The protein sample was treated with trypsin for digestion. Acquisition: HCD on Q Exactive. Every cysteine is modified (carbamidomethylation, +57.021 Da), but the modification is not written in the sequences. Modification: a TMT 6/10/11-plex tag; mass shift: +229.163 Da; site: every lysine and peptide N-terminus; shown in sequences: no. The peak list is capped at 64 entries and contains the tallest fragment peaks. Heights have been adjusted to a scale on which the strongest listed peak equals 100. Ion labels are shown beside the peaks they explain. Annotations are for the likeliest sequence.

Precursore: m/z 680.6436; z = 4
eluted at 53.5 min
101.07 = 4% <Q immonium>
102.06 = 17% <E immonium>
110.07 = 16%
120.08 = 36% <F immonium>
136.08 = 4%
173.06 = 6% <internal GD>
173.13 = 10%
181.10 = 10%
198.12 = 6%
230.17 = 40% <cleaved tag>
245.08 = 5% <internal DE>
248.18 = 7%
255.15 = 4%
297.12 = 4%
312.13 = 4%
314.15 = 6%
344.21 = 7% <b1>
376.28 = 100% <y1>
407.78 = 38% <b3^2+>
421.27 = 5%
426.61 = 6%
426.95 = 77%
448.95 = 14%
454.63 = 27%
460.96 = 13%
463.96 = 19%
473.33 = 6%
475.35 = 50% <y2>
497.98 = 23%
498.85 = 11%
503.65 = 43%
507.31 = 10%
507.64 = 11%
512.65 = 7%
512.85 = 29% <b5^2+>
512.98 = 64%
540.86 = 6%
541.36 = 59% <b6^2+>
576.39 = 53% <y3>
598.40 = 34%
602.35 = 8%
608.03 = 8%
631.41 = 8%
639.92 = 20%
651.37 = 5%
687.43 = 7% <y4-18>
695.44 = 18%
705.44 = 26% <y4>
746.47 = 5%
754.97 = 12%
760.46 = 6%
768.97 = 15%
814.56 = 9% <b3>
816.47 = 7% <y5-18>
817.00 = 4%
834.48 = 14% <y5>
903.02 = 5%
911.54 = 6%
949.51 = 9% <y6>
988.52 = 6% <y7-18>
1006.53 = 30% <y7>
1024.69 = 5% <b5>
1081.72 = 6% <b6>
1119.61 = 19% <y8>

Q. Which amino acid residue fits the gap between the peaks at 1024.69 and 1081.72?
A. The residue matching the gap of 57.03 is glycine (G), residue mass 57.02.

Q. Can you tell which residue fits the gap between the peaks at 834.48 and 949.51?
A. Gap 115.03: aspartate (D), residue mass 115.03.

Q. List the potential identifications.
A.
1. NLKPIGPM(+15.99)QFLGDEETVK (90%)

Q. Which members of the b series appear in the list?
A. b1, b3, b5 and b6.

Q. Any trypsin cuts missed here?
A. No missed cleavages.

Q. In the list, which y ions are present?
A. y1, y2, y3, y4, y5, y6, y7 and y8.